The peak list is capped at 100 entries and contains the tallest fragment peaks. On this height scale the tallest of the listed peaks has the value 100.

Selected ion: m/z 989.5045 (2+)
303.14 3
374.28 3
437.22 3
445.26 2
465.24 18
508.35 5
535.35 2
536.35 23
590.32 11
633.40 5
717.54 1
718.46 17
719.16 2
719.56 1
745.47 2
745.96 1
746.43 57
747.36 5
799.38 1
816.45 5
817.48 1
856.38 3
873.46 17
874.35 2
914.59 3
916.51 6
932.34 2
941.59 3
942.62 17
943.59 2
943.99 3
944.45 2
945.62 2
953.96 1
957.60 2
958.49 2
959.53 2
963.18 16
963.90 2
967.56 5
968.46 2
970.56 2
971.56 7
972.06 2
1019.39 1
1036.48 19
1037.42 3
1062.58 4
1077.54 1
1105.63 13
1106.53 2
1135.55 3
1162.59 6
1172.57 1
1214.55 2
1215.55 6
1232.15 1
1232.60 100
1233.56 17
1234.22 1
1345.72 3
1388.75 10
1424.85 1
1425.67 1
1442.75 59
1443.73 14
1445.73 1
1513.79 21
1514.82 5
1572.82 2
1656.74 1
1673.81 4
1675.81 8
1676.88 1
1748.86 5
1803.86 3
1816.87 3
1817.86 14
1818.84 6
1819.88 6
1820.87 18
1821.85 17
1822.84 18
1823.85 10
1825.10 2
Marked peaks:
303.14,y2+ +QR
590.32,y5+ +GTE
816.45,y7+ +PE
873.46,y8+ +G
1036.48,y9+ +Y
1135.55,y10+ +V
1232.60,y11+ +P
1345.72,y12+ +I
1442.75,y13+ +P
1513.79,y14+ +A
465.24,b1+ +[+304.2071]-C[+57.0215]
536.35,b2+ +A
633.40,b3+ +P
746.43,b4+ +I
942.62,b6+ +PV
1105.63,b7+ +Y
1162.59,b8+ +G
1388.75,b10+ +PE
1445.73,b11+ +G
1675.81,b13+ +TE
1803.86,b14+ +Q
856.38,y8-NH3+
1215.55,y11-NH3+
508.35,a2+
718.46,a4+
914.59,a6+
747.36,b4+ iso1
817.48,y7+ iso1
874.35,y8+ iso1
943.59,b6+ iso1
1037.42,y9+ iso1
1106.53,b7+ iso1
1233.56,y11+ iso1
1443.73,y13+ iso1
1514.82,y14+ iso1
1676.88,b13+ iso1
Best hit: [+304.2071]-C[+57.0215]APIPVYGPEGTEQR
Confidence in the match: 99%
Modified residues: a TMTpro tag on the N-terminus and carbamidomethylation on C1; Theoretical neutral mass: 1976.9951 Da; Intensity explained: 71%; Bonds covered: 12 of 14; Protein: Metal-dependent hydrolases of the beta-lactamase superfamily III (KY5_3046c, A0A291Q9F6); Stretches of unproven order: P9-E10, T12-E13

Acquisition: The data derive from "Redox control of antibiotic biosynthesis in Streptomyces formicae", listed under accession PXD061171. The sample was taken from Streptomyces formicae. Experimental condition: material: whole-cell biomass; medium: SFM agar; time: 5 days growth. Proteolysis: trypsin. Note that the data were acquired on Orbitrap Eclipse with CID fragmentation. Expect fragment mass errors of up to 0.5 m/z.